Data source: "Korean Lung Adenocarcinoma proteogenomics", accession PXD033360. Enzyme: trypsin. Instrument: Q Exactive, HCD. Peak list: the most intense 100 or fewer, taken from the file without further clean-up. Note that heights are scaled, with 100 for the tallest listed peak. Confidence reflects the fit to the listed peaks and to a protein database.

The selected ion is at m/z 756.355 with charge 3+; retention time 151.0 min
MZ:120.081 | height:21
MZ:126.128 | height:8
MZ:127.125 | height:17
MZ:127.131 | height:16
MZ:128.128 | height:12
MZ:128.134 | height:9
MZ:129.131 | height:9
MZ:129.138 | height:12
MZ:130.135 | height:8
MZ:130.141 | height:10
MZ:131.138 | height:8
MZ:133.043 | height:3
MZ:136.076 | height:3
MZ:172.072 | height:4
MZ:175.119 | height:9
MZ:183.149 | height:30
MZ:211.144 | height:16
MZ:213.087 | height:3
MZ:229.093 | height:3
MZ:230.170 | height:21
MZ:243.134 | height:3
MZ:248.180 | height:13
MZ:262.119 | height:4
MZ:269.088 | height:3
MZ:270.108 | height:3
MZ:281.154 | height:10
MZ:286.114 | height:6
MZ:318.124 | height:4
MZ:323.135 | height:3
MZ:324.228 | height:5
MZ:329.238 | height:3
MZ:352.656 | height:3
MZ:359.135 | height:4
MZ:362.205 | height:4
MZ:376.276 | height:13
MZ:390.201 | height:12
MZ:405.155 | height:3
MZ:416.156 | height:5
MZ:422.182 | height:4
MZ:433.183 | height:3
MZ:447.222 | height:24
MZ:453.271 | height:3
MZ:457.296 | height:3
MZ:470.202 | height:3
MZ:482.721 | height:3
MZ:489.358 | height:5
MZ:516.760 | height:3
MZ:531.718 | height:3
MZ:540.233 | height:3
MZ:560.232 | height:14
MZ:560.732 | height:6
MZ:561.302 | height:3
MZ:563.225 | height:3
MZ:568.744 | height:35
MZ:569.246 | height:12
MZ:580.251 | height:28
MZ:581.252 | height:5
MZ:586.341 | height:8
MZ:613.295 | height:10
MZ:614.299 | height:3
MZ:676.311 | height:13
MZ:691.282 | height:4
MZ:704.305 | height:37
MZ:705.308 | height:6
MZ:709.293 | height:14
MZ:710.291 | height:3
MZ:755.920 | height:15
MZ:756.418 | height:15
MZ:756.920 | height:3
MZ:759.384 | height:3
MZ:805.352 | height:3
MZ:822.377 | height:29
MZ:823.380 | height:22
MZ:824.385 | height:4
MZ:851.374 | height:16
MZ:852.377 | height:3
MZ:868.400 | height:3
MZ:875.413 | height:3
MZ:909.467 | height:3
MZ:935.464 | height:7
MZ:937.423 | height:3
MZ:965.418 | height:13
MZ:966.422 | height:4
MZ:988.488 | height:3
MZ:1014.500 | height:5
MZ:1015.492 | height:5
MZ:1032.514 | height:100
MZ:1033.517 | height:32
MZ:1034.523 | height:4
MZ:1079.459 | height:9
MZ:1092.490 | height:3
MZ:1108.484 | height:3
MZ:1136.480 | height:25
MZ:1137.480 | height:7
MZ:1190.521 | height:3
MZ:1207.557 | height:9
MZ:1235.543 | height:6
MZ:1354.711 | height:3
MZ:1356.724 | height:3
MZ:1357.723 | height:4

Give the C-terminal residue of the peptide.
It is arginine (R).

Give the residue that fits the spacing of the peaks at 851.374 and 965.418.
Observed 114.044, residue mass 114.043, matched to asparagine (N).

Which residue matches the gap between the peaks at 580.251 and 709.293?
The gap comes to 129.042. The residue that fits is glutamate (E), residue mass 129.043.

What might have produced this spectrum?
[TMT6plex]-C[Carbamidomethyl]GPC[Carbamidomethyl]FNNGVPILEGTSC[Carbamidomethyl]R
Match confidence: 99%

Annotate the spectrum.
120.081 F immonium, 126.128 tag reporter, 127.125 tag reporter, 127.131 tag reporter, 128.128 tag reporter, 128.134 tag reporter, 129.131 tag reporter, 129.138 tag reporter, 130.135 tag reporter, 130.141 tag reporter, 131.138 tag reporter, 133.043 C(cam) immonium, 172.072 NG internal, 175.119 y1+, 183.149 PI-CO internal, 211.144 PI internal, 229.093 NN internal, 230.170 intact tag, 243.134 LE internal, 262.119 y4++, 286.114 NNG internal, 318.124 y2-NH3+, 324.228 PIL internal, 362.205 a1+, 390.201 b1+, 405.155 y3-NH3+, 422.182 y3+, 433.183 FNNG internal, 447.222 b2+, 453.271 PILE internal, 516.760 y9++, 563.225 y5-NH3+, 580.251 y5+, 581.252 y5+ isotope, 676.311 a4+, 691.282 y6-H2O+, 704.305 b4+, 705.308 b4+ isotope, 709.293 y6+, 710.291 y6+ isotope, 805.352 y7-NH3+, 822.377 y7+, 823.380 a5+, 824.385 a5+ isotope, 851.374 b5+, 852.377 b5+ isotope, 935.464 y8+, 937.423 a6+, 965.418 b6+, 966.422 b6+ isotope, 1014.500 y9-H2O+, 1015.492 y9-NH3+, 1032.514 y9+, 1033.517 y9+ isotope, 1034.523 y9+ 2nd isotope, 1079.459 b7+, 1108.484 a8+, 1136.480 b8+, 1137.480 b8+ isotope, 1207.557 a9+, 1235.543 b9+

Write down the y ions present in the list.
y1, y3, y4, y5, y6, y7, y8 and y9.

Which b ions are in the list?
b1, b2, b4, b5, b6, b7, b8 and b9.

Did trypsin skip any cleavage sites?
No, none.

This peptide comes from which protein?
Complement component C8 alpha chain (C8A, P07357), residues 499 to 516.